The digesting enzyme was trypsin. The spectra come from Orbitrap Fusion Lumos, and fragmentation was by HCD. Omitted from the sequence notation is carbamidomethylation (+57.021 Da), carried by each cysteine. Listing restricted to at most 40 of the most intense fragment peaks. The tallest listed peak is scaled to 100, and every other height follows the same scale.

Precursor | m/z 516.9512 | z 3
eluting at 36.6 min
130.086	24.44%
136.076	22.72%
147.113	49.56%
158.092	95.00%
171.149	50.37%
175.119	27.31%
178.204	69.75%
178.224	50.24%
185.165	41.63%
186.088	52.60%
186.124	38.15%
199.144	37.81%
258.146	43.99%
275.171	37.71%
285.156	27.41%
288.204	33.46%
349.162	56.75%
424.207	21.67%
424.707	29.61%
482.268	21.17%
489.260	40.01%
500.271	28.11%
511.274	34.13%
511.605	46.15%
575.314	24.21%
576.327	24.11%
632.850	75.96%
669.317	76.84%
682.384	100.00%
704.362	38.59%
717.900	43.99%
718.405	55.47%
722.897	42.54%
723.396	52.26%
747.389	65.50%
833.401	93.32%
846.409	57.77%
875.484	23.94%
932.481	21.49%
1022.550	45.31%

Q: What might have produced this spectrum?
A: NAVNKFKTELEQK
ID confidence: confident

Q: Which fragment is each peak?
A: y11++ 682.38 | a2 158.09 | y10++ 632.85 | y6 747.39 | y12++ 13C 718.41 | b2 186.09 | y1 147.11 | prec-NH3+++ 13C 511.61 | y8 1022.55 | y2-NH3 258.15 | y12++ 717.90 | y2 275.17 | prec-NH3+++ 511.27 | y4-NH3 500.27 | b3 285.16 | y1-NH3 130.09 | y7 875.48

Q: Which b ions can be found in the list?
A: b2 and b3.